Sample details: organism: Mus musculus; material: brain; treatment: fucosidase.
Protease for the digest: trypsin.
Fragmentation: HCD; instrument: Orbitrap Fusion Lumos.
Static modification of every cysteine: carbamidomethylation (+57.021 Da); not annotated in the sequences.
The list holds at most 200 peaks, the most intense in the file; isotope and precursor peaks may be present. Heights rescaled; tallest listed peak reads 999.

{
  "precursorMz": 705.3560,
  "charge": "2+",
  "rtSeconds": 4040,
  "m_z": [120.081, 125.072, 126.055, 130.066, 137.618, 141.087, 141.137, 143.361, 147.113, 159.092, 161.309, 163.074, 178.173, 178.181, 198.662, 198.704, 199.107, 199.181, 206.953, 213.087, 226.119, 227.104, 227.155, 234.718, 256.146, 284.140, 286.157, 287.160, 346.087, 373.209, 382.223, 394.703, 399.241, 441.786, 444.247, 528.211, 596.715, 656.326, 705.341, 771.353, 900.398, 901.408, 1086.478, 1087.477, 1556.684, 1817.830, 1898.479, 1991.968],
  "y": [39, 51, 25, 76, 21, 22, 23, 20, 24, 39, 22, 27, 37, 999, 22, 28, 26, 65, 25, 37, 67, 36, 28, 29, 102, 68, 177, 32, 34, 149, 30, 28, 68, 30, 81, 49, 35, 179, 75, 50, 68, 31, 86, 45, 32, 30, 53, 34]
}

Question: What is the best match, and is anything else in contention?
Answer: LLPWEDPDAPEK (prob. 99%)

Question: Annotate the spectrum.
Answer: {"147.11": "y1", "159.09": "imm. W", "199.18": "a2", "373.21": "y3", "444.25": "y4", "528.21": "int. PWED", "656.33": "y6", "771.35": "y7", "900.40": "y8", "901.41": "y8 iso1", "1086.48": "y9", "1087.48": "y9 iso1"}